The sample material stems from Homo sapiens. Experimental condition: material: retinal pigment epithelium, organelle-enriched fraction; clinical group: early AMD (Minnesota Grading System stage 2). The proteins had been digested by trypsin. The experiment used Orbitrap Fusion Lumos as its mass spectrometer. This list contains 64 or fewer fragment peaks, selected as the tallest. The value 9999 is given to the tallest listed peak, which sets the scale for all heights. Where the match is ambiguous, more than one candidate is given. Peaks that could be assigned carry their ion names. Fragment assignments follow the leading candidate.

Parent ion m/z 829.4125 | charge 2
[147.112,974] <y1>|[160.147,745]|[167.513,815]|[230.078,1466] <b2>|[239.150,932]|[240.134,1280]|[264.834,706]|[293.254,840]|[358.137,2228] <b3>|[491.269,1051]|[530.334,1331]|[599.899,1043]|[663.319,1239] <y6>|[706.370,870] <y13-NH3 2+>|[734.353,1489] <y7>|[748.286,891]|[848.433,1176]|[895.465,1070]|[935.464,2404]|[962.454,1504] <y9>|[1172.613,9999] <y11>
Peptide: NDQKPLDLAQGAEMK
P(correct): 99%
Mods: none
Bonds covered: 7 of 14
Protein match: Oxysterol-binding protein-related protein 1 (OSBPL1A, Q9BXW6)
Position in protein: 208-222
Measured neutral mass: 1656.810 Da